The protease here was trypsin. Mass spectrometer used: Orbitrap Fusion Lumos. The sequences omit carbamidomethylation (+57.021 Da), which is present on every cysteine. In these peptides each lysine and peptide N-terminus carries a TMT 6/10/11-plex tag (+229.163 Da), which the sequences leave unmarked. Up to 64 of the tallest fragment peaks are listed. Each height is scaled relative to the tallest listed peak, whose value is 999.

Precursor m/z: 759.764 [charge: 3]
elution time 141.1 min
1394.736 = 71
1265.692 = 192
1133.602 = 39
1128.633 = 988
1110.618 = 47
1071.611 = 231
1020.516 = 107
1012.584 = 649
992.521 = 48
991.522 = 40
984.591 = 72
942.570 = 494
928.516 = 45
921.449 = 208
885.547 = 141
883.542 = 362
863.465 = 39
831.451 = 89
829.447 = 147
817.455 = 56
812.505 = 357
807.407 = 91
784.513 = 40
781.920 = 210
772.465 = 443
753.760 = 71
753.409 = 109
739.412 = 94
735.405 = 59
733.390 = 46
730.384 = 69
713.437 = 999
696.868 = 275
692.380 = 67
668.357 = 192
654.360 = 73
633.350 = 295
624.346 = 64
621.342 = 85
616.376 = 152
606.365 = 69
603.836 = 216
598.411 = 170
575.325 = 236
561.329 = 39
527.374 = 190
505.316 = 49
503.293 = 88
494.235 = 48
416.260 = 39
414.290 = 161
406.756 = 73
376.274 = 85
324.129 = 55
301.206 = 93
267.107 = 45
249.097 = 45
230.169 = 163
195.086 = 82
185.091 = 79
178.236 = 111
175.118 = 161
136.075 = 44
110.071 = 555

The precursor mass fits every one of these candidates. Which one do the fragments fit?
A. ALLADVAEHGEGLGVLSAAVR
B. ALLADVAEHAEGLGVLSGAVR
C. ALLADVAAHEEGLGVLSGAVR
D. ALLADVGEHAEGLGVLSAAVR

Answer: A

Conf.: very high
Peak labels:
- immonium H, 110.071
- y_1, 175.118
- internal-HG, 195.086
- intact tag, 230.169
- internal-EH-H2O, 249.097
- internal-EH, 267.107
- b_1, 301.206
- internal-EHG, 324.129
- b_2, 414.290
- y_4, 416.260
- y_5, 503.293
- b_3, 527.374
- b_9++, 575.325
- b_4, 598.411
- b_10++, 603.836
- y_6, 616.376
- y_13-H2O++, 624.346
- y_13++, 633.350
- b_11++, 668.357
- b_12++, 696.868
- b_5, 713.437
- y_15++, 733.390
- b_13++, 753.409
- p-H2O+++, 753.760
- y_8, 772.465
- b_14++, 781.920
- a_6, 784.513
- b_6, 812.505
- b_15++, 831.451
- b_7, 883.542
- y_9, 885.547
- y_10, 942.570
- a_8, 984.591
- b_8, 1012.584
- y_11, 1071.611
- y_12-H2O, 1110.618
- y_12, 1128.633
- y_13, 1265.692
- y_14, 1394.736